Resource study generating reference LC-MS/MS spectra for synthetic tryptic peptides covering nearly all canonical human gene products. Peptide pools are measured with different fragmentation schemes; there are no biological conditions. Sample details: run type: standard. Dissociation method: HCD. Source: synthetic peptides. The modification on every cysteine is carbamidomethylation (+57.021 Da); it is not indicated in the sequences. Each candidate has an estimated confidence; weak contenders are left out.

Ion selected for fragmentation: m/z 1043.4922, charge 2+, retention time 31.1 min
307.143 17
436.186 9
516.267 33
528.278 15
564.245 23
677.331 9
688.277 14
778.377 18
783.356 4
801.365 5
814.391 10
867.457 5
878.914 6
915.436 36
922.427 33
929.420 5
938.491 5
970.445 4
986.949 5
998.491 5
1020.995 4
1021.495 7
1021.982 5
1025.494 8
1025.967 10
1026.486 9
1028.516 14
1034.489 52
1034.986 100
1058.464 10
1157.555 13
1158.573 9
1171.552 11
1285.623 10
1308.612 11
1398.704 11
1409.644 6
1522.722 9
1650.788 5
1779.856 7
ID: LESENDLQEIHTIQECK, probability 99%
Mods: only the fixed ones
Elemental formula: C86H140N24O34S
Monoisotopic mass: 2084.9684 Da
Peak labels: 307.143 is y2+ | 436.186 is y3+ | 564.245 is y4+ | 677.331 is y5+ | 688.277 is b6+ | 778.377 is y6+ | 783.356 is b7-H2O+ | 801.365 is b7+ | 814.391 is y13++ | 878.914 is y14++ | 915.436 is y7+ | 922.427 is y15++ | 929.420 is b8+ | 970.445 is b16++ | 986.949 is y16++ | 1028.516 is y8+ | 1034.489 is parent-H2O++ | 1034.986 is parent-NH3++ | 1058.464 is b9+ | 1157.555 is y9+ | 1171.552 is b10+ | 1285.623 is y10+ | 1308.612 is b11+ | 1398.704 is y11+ | 1409.644 is b12+ | 1522.722 is b13+ | 1650.788 is b14+ | 1779.856 is b15+